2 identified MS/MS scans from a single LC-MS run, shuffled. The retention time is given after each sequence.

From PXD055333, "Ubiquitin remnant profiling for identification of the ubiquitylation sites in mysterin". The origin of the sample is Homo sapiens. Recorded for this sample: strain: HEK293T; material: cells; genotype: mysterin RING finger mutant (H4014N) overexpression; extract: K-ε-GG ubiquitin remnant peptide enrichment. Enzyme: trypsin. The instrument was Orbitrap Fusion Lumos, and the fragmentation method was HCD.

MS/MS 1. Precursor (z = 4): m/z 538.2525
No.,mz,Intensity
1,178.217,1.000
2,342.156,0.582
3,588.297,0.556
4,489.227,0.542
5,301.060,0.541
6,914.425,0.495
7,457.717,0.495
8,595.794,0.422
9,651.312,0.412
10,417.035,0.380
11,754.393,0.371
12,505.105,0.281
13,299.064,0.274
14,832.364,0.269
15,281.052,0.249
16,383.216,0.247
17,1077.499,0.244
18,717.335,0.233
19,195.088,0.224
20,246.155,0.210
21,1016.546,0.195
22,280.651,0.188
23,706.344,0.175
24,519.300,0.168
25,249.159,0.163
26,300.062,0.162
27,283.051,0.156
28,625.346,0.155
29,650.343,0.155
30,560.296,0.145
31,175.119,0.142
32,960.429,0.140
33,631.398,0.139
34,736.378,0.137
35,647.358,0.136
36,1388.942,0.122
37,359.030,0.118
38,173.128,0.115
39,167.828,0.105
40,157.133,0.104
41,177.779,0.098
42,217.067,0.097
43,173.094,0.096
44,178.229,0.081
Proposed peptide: GHFFVEDQIYC[+57.0215]EK[+114.0429]HAR
Certainty: 99%
Peaks accounted for: y1 = 175.119, b2 = 195.088, y2 = 246.155, b3 = 342.156, y3 = 383.216, y6(2+) = 457.717, b4 = 489.227, a5 = 560.296, b5 = 588.297, y8(2+) = 595.794, y4 = 625.346, y9-NH3(2+) = 651.312, b6 = 717.335, y5-H2O = 736.378, y5 = 754.393, b7 = 832.364, y6 = 914.425, b8 = 960.429, y7 = 1077.499
RT: 55.0 min

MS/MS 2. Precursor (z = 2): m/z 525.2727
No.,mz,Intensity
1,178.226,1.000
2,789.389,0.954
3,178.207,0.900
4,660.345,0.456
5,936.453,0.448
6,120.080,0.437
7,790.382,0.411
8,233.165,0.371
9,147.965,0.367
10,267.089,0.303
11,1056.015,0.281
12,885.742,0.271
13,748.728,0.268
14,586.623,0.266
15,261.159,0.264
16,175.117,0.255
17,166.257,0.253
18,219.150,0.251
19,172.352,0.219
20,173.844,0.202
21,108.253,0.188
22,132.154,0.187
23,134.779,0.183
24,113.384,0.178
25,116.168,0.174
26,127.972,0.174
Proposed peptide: IFEQK[+114.0429]DR
Certainty: 98%
Peaks accounted for: immonium F = 120.080, y1 = 175.117, a2 = 233.165, b2 = 261.159, y4 = 660.345, y5 = 789.389, y6 = 936.453
RT: 34.2 min